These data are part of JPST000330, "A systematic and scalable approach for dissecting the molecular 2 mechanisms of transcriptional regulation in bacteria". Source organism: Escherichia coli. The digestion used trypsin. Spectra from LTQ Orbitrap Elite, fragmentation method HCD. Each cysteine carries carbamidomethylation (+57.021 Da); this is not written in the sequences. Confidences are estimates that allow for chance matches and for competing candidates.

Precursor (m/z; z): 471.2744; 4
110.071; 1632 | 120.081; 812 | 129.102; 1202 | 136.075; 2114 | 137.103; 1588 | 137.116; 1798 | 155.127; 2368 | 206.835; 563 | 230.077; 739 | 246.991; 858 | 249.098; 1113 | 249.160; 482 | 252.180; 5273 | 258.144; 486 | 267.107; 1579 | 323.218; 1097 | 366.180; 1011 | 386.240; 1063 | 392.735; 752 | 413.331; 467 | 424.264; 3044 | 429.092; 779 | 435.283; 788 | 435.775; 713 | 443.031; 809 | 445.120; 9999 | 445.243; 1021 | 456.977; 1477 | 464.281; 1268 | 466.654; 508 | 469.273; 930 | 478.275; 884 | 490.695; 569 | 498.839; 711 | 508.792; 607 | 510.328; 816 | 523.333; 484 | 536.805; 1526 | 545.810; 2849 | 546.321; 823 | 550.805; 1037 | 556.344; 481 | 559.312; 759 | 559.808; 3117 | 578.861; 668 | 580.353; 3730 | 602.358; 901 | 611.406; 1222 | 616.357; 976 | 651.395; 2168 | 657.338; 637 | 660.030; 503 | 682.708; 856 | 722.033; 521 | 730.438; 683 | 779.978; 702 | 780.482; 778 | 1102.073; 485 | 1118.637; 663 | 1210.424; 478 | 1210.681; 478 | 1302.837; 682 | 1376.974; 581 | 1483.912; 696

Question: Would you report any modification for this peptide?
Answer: Yes, the peptide is modified: a heavy SILAC label on K5 and a heavy SILAC label on K18.

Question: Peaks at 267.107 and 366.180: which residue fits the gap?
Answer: The peaks are 99.073 apart, matching valine (V) with residue mass 99.068.

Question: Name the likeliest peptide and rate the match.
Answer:
  EHVTK[+8.0142]PVVGYIAGVTAPK[+8.0142] [0.99]

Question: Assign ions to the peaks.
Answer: 155.13 y1, 252.18 y2, 323.22 y3, 424.26 y4, 523.33 y5, 580.35 y6, 651.40 y7, 464.28 y9++, 267.11 b2, 366.18 b3, 478.28 b9++, 559.81 b10++, 616.36 b11++, 137.12 y1-H2O, 249.10 b2-H2O, 469.27 b9-H2O++, 550.81 b10-H2O++, 258.14 internal GVT, 110.07 immonium H, 136.08 immonium Y

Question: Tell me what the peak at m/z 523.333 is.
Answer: m/z 523.333 is identified as y5, representing the last 5 residues (VTAPK), charge 1+.

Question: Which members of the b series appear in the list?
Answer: b2, b3, b9, b10 and b11.

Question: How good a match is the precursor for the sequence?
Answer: Since the calculated m/z is 471.2746, the error works out to -0.5 ppm.

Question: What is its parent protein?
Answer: Succinate--CoA ligase [ADP-forming] subunit alpha (sucD, P0AGF1), residues 224 to 241.